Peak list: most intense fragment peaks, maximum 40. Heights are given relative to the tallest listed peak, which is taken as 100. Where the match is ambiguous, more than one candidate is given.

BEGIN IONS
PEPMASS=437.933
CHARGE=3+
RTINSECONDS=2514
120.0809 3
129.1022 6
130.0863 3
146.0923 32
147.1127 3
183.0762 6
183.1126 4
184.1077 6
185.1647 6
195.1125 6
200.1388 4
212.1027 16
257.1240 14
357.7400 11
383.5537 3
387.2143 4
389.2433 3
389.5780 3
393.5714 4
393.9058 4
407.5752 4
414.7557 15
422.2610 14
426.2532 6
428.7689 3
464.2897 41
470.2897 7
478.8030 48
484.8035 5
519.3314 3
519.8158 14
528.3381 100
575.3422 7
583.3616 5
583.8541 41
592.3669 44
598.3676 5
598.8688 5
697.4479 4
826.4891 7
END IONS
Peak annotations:
- y1+, 147.1127
- y6++, 357.7400
- y7++, 422.2610
- y8++, 478.8030
- y9++, 528.3381
- y10++, 592.3669
- b2+, 257.1240
- y1-H2O+, 129.1022
- y1-NH3+, 130.0863
- y2-H2O+, 200.1388
- y6-NH3+, 697.4479
- y7-NH3+, 826.4891
- y8-NH3++, 470.2897
- y9-H2O++, 519.3314
- y10-H2O++, 583.3616
- y10-NH3++, 583.8541
Peptide call: (cam)-AQVIEALRRAK 90%
Mods: carbamidomethylation on the N-terminus; Molecular formula: C56H102N20O16; Explained intensity: 60%; Bond coverage: 6 of 10; Protein: Large ribosomal subunit protein uL16 (LOC113504531, A0A7E5WQP8)

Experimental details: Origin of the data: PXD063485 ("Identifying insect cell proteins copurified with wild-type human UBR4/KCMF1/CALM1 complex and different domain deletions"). The analysed material came from Trichoplusia ni. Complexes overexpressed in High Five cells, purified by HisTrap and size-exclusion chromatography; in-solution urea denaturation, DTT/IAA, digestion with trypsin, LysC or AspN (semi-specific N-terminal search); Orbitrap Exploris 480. Sample conditions: strain: High Five cells; material: purified recombinant human UBR4/KCMF1/CALM1 complex with copurified insect proteins; extract: HisTrap affinity and size-exclusion purification. The proteins were cleaved with trypsin. Mass spectrometer: Orbitrap Exploris 480. Fragmentation method: HCD.